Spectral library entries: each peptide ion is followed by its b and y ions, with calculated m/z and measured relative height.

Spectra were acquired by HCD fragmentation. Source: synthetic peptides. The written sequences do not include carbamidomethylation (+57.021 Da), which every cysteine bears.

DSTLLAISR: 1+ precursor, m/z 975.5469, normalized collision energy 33
175.119	270	y1
262.151	80	y2
304.114	140	b3
375.235	50	y3
417.198	300	b4
446.272	60	y4
530.282	240	b5
559.356	50	y5
601.319	280	b6
672.440	40	y6
714.403	50	b7
773.488	40	y7
801.435	10	b8
860.520	999	y8

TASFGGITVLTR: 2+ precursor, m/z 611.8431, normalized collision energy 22
173.092	529	b2
175.119	40	y1
260.124	320	b3
276.167	130	y2
389.251	230	y3
407.193	100	b4
408.751	20	y8^2
464.214	90	b5
482.285	110	y9^2
488.319	140	y4
521.235	40	b6
525.801	619	y10^2
561.319	70	y11^2
589.367	679	y5
634.320	140	b7
702.451	150	y6
735.367	30	b8
759.472	380	y7
816.494	999	y8
834.436	30	b9
947.520	20	b10
963.562	350	y9
1050.594	559	y10

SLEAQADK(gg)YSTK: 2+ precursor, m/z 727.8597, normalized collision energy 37
147.113	200	y1
201.123	999	b2
248.160	210	y2
330.166	509	b3
335.193	370	y3
401.203	80	b4
498.256	350	y4
740.394	330	y5
855.421	300	y6
926.458	569	y7
1054.516	130	y8
1125.553	290	y9
1254.596	140	y10

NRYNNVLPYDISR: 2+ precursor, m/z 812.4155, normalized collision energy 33
175.119	444	y1
271.151	111	b2
375.235	999	y3
750.378	555	y6
761.369	222	b6
863.462	333	y7
874.453	555	b7
1190.616	111	y10
1249.596	777	b10
1353.680	222	y11

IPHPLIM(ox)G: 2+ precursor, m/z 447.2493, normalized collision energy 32
211.144	290	b2
223.075	729	y2
279.674	90	b5^2
336.159	100	y3
336.216	30	b6^2
348.203	669	b3
409.733	40	b7^2
445.256	250	b4
546.296	270	y5
558.340	939	b5
671.424	999	b6
780.407	120	y7

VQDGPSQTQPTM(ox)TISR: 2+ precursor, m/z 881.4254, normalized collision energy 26
175.119	35	y1
228.134	140	b2
262.151	158	y2
343.161	70	b3
375.235	53	y3
400.183	53	b4
476.283	88	y4
584.267	35	b6
623.318	35	y5
681.838	158	y12^2
710.348	228	y13^2
712.326	105	b7
724.366	35	y6
767.862	280	y14^2
813.374	88	b8
821.419	999	y7
831.891	123	y15^2
941.432	245	b9
949.477	280	y8
1050.525	333	y9
1178.583	88	y10
1265.615	35	y11
1362.668	70	y12
1419.690	53	y13
1534.717	88	y14

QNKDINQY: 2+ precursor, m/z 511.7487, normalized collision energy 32
182.081	999	y1
243.109	421	b2
310.140	184	y2
357.182	250	b6^2
371.204	66	b3
421.212	131	b7^2
424.183	92	y3
486.231	302	b4
537.267	92	y4
599.315	460	b5
713.358	408	b6
780.389	197	y6
841.416	79	b7
894.432	66	y7

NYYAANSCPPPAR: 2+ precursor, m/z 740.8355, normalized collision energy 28
175.119	200	y1
278.114	340	b2
440.262	170	y4
441.177	509	b3
512.214	200	b4
537.314	999	y5
583.251	130	b5
697.345	220	y6
784.377	210	y7
898.420	420	y8
969.457	609	y9
1040.494	689	y10
1203.557	519	y11

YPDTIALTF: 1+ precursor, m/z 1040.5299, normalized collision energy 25
261.123	50	b2
267.134	70	y2
376.150	90	b3
380.218	40	y3
477.198	270	b4
590.282	599	b5
661.319	999	b6
774.403	869	b7
875.451	460	b8
877.467	60	y8